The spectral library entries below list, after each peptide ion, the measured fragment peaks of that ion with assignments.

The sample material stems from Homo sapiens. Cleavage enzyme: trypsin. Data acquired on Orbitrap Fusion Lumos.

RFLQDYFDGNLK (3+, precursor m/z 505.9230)
129.1020 108 y1-H2O
136.0752 884 immonium Y
141.1015 43
147.1124 62 y1
159.0915 104
173.1279 119
175.1185 279
178.2187 148
199.1804 61
201.1227 82
207.1132 43
227.0647 43
233.1646 222
235.1069 47 int FD-CO
240.0995 47
244.0928 72 int QD
251.1017 108 int DY-CO
260.1960 71 y2
263.1033 42 int FD
269.1230 54
279.0969 50 int DY
283.1467 50
287.0979 123 int DGN
287.1331 56
304.1771 123 b2
324.1455 44
347.1809 42 y6^2
389.2649 63 a3
409.2183 52
416.2964 42
417.2605 268 b3
431.2606 251 y4
434.1655 62 int FDGN
434.2874 132
489.2166 49
531.2769 52
545.3177 166 b4
546.2896 428 y5
547.2862 95
565.2570 65
588.3553 140
608.8088 53
619.7945 76
620.2856 69
621.3774 62
625.3088 50
637.3291 42
643.3218 121 b5-NH3
657.3624 92
660.3459 999 b5
678.3427 118
693.3555 475 y6
703.3765 121
777.4086 51
781.3561 41
800.3964 49
823.4092 178 b6
850.4431 102
856.4130 64 y7
864.4473 62
942.4703 54
971.4463 73 y8
1013.5009 59
1079.5229 81
Certainty: 0.99

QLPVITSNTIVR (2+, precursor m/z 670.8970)
120.0803 74
129.1017 180
130.0646 48
130.0859 50
136.0753 63
143.1178 50
147.1122 123
159.0912 180
169.1329 325
175.1189 87 y1
183.1493 68
185.1643 195
196.1439 187
197.1279 464
199.1803 51
200.1388 95
201.1238 45
213.1587 132
214.1547 420 a2
218.1500 79
224.1387 103 b2-H2O
226.1199 48
228.1339 208
242.1494 141 b2
262.1403 56
301.1879 41
310.2130 120 int LPV
313.2228 68
322.1764 72 b3-NH3
324.1895 42
331.2338 269
341.2182 550
375.2254 44
393.2501 57
412.2548 52
444.3183 113
454.3015 180
468.2046 43
521.8098 148
525.3372 54
548.2785 111
550.3253 132 y10^2
654.4178 62
661.8937 50 precursor-H2O^2
676.3346 112
682.3592 43
689.3938 142 y6
767.3496 72
789.4252 89
790.4401 464 y7
832.4710 109
838.3879 154
855.3878 222
868.4318 81
903.5230 507 y8
917.4730 75
942.4786 40
967.4899 75
1002.5870 155 y9
1015.4144 93
1042.6138 273
1097.5626 63
1099.6443 999 y10
1128.5013 78
Certainty: 0.99